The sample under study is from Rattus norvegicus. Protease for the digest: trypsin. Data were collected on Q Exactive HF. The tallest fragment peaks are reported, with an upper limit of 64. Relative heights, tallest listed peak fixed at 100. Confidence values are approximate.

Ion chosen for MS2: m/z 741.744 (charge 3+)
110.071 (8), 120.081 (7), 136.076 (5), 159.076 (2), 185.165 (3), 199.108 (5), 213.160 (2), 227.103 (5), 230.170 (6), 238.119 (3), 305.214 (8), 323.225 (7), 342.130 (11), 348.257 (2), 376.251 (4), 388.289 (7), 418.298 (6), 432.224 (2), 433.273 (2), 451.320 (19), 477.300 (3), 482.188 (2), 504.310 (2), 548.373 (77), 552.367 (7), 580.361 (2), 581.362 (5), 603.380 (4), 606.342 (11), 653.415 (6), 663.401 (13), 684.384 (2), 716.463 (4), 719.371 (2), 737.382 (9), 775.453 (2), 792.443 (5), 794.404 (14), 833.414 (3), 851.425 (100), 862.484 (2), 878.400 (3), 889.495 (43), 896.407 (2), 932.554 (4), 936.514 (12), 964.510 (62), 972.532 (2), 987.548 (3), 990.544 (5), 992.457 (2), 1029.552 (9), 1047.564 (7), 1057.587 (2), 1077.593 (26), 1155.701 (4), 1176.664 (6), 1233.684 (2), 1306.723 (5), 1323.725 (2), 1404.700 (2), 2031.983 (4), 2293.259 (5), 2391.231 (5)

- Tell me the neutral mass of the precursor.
  2222.210 Da, calculated as (m/z − 1.00728) × 3.

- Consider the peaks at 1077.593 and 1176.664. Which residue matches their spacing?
  A difference of 99.071 is observed; it matches valine (V), residue mass 99.068.

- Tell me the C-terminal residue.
  K, lysine.

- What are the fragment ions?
  451.320 y1+ +K[TMTpro]; 548.373 y2+ +P; 663.401 y3+ +D; 792.443 y4+ +E; 889.495 y5+ +P; 990.544 y6+ +T; 1047.564 y7+ +G; 376.251 b1+ +[TMTpro]-A; 477.300 b2+ +T; 606.342 b3+ +E; 737.382 b4+ +M; 794.404 b5+ +G; 851.425 b6+ +G; 964.510 b7+ +I; 1077.593 b8+ +L; 1176.664 b9+ +V; 1233.684 b10+ +G; 972.532 y6-H2O+; 1029.552 y7-H2O+; 719.371 b4-H2O+; 833.414 b6-H2O+; 348.257 a1+; 936.514 a7+; 159.076 int GT; 185.165 int LV-CO; 199.108 int TP; 213.160 int LV; 227.103 int PE; 342.130 int PED; 305.214 intact tag

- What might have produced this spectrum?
  [TMTpro]-ATEMGGILVGTPEDPK[TMTpro]
Estimated probability: 99%

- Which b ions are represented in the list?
  b1, b2, b3, b4, b5, b6, b7, b8, b9 and b10.

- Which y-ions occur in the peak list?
  y1, y2, y3, y4, y5, y6 and y7.

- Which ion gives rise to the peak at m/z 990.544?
  The signal at m/z 990.544 is annotated y6+: the last 6 residues (TPEDPK), charge 1+.